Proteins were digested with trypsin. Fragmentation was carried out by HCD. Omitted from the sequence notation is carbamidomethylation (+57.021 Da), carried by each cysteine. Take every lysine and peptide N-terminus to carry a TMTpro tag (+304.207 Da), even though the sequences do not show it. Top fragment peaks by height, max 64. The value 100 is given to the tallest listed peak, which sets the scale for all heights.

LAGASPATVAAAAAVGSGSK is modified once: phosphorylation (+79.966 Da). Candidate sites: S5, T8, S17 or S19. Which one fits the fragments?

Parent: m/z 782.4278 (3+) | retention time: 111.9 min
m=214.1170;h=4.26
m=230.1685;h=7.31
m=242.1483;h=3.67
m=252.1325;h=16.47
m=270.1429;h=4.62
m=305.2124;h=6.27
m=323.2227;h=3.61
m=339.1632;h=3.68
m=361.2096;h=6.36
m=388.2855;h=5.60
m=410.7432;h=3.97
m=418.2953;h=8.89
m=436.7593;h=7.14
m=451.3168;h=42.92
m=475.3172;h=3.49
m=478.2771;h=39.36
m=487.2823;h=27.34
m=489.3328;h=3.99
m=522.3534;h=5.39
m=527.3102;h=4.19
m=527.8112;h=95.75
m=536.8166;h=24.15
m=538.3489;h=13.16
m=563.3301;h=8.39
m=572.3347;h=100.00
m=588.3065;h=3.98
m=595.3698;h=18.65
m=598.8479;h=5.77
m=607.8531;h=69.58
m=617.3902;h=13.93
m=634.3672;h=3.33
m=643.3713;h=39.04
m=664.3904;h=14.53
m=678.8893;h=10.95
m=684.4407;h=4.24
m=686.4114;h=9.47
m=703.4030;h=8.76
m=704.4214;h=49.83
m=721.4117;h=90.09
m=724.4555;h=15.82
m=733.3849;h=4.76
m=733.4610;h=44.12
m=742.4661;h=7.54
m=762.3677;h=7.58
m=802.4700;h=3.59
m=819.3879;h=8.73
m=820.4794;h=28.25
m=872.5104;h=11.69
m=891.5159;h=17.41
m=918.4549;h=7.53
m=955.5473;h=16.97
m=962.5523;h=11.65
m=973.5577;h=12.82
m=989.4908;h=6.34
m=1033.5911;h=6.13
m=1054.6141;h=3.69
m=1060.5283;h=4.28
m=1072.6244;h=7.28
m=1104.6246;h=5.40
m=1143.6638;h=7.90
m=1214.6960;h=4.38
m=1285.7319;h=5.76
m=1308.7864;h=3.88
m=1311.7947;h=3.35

Site: S17. Peptide: LAGASPATVAAAAAVGS(ph)GSK. Looking at y2 at 538.3489 and y3 at 595.3698, the match is with S17, not with S19. Fits S17, not T8: y5 at 819.3879, b8 at 973.5577 and b10 at 1143.6638. Take b5 at 704.4214, b7 at 872.5104 and b8 at 973.5577: this evidence fits S17 and not S5.

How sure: confident
Fragment ions: 214.12 [internal-AAA], 242.15 [internal-VAA], 252.13 [internal-PAT-H2O], 270.14 [internal-PAT], 305.21 [intact tag], 361.21 [y5-H3PO4++], 410.74 [y6-H3PO4++], 418.30 [b1], 451.32 [y1], 489.33 [b2], 538.35 [y2], 595.37 [y3], 617.39 [b4], 664.39 [y4-H3PO4], 686.41 [b5-H2O], 704.42 [b5], 721.41 [y5-H3PO4], 762.37 [y4], 819.39 [y5], 820.48 [y6-H3PO4], 872.51 [b7], 891.52 [y7-H3PO4], 918.45 [y6], 955.55 [b8-H2O], 962.55 [y8-H3PO4], 973.56 [b8], 989.49 [y7], 1033.59 [y9-H3PO4], 1054.61 [b9-H2O], 1060.53 [y8], 1072.62 [b9], 1104.62 [y10-H3PO4], 1143.66 [b10], 1214.70 [b11], 1285.73 [b12]